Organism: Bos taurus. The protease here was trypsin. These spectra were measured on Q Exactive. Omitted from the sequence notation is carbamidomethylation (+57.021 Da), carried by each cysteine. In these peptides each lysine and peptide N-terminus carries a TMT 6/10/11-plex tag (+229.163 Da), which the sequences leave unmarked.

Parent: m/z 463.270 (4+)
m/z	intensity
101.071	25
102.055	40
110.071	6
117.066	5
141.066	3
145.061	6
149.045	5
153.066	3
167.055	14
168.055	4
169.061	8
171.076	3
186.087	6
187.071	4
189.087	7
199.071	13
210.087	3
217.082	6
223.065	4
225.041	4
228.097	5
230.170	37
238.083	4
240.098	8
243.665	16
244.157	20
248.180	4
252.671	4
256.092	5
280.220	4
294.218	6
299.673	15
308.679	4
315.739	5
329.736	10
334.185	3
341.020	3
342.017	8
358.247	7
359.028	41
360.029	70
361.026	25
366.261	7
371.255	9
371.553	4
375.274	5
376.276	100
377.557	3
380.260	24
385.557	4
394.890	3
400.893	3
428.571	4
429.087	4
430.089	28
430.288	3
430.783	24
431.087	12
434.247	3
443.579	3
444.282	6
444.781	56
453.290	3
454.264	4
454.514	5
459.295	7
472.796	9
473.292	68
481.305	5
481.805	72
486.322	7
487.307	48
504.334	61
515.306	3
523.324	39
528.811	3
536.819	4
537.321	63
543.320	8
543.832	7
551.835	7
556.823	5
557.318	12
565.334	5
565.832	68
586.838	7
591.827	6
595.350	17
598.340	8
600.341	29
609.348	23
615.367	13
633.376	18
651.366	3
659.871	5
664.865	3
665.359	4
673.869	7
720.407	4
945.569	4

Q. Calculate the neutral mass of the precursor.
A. 1849.051 Da, which is the difference m/z − 1.00728 multiplied by 4.

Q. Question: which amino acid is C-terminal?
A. K, that is, lysine.

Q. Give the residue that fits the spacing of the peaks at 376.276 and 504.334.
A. The spacing comes out at 128.058. That corresponds to glutamine (Q), residue mass 128.059.

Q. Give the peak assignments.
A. 376.276 is y1, 504.334 is y2, 252.671 is y2²⁺, 633.376 is y3, 720.407 is y4, 294.218 is b1²⁺, 329.736 is b2²⁺, 380.260 is b3²⁺, 444.781 is b4²⁺, 945.569 is b5, 473.292 is b5²⁺, 537.321 is b6²⁺, 565.832 is b7²⁺, 609.348 is b8²⁺, 673.869 is b9²⁺, 486.322 is y2-H2O, 487.307 is y2-NH3, 244.157 is y2-NH3²⁺, 615.367 is y3-H2O, 308.679 is y3-NH3²⁺, 371.255 is b3-H2O²⁺, 528.811 is b6-NH3²⁺, 556.823 is b7-H2O²⁺, 557.318 is b7-NH3²⁺, 600.341 is b8-H2O²⁺, 664.865 is b9-H2O²⁺, 665.359 is b9-NH3²⁺, 117.066 is int(GS-CO), 145.061 is int(GS), 169.061 is int(EG-H2O), 186.087 is int(GQ), 187.071 is int(EG), 189.087 is int(SE-CO), 199.071 is int(SE-H2O), 217.082 is int(SE), 101.071 is immonium Q, 102.055 is immonium E, 230.170 is cleaved tag

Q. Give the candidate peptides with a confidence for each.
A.
* KATEGQGSEQK, 0.99

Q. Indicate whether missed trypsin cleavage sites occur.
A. The peptide has 1, after K1.